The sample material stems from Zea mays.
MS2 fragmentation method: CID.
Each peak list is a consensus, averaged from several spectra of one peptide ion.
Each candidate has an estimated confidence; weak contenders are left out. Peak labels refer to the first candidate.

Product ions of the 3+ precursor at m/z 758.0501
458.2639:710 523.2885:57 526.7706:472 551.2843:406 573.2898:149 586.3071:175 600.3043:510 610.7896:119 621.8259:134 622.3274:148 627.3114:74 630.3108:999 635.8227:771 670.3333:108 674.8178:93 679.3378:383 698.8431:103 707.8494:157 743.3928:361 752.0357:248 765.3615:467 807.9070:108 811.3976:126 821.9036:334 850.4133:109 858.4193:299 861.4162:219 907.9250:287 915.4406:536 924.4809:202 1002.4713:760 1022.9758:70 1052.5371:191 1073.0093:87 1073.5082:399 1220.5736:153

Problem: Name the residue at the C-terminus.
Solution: R = arginine.

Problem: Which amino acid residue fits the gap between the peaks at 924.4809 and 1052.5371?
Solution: The residue mass of glutamine (Q) is 128.0586, which matches the gap of 128.0562.

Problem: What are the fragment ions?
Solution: 458.2639 is y4, 573.2898 is y5 +D, 630.3108 is y6 +G, 743.3928 is y7 +I, 858.4193 is y8 +D, 915.4406 is y9 +G, 1002.4713 is y10 +S, 1073.5082 is y11 +A, 1220.5736 is y12 +F, 610.7896 is y12²⁺, 674.8178 is y13²⁺ +Q, 861.4162 is y16²⁺ +PYL, 1022.9758 is y19²⁺ +EGH, 551.2843 is b5, 811.3976 is b7 +PY, 924.4809 is b8 +L, 1052.5371 is b9 +Q, 526.7706 is b9²⁺, 600.3043 is b10²⁺ +F, 635.8227 is b11²⁺ +A, 679.3378 is b12²⁺ +S, 707.8494 is b13²⁺ +G, 765.3615 is b14²⁺ +D, 821.9036 is b15²⁺ +I, 850.4133 is b16²⁺ +G, 907.9250 is b17²⁺ +D, 627.3114 is b11-NH3²⁺, 670.3333 is b12-H2O²⁺, 698.8431 is b13-H2O²⁺, 523.2885 is a5, 752.0357 is parent-H2O³⁺

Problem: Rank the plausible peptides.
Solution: KVEGHPYLQFASGDIGDPSVR
Confidence in the match: 99%

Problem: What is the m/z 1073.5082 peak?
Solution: The peak at m/z 1073.5082 is the ion y11, which here means the last 11 residues (ASGDIGDPSVR), charge 1+.

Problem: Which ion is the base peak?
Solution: m/z 630.3108 is labelled y6, which refers to the last 6 residues (GDPSVR), charge 1+.